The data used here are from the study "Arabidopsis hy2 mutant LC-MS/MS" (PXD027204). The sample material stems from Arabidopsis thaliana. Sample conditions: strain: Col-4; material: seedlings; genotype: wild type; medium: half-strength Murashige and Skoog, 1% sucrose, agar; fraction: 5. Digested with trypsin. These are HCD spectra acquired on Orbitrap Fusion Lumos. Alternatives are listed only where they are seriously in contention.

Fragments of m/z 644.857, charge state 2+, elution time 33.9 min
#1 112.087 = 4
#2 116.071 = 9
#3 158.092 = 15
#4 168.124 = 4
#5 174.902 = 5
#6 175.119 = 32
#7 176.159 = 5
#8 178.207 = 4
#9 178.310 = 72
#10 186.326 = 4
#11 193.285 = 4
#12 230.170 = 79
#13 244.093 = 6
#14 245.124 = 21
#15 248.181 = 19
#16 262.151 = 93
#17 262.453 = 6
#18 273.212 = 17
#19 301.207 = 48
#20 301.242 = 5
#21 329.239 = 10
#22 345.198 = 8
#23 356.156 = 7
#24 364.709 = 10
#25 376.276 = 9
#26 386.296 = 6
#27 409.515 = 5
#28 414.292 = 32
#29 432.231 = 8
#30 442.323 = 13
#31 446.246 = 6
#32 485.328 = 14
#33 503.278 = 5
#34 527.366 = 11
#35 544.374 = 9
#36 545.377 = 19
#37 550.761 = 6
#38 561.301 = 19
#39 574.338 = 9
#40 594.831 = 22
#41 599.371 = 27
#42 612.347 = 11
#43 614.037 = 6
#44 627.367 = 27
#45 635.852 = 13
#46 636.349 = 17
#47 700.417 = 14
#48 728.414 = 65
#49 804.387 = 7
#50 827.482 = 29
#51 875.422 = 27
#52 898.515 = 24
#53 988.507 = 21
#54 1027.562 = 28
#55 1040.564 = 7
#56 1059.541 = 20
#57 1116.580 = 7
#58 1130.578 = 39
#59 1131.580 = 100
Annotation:
- 175.119: y1
- 262.151: y2
- 561.301: y5
- 804.387: y7
- 875.422: y8
- 988.507: y9
- 301.207: b1
- 414.292: b2
- 485.328: b3
- 599.371: b4
- 728.414: b5
- 827.482: b6
- 898.515: b7
- 1027.562: b8
- 158.092: y1-NH3
- 245.124: y2-NH3
- 273.212: a1
- 386.296: a2
- 700.417: a5
- 635.852: prec-H2O 2+
- 636.349: prec-NH3 2+
- 244.093: int(NE)
- 112.087: imm. R-NH3
- 230.170: tag ion
Proposed peptide: [TMT6plex]-AIANEVAESR
Match probability: 99%
PTMs: a TMT 6/10/11-plex tag on the N-terminus | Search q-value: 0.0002 | Observed mass: 1287.699 Da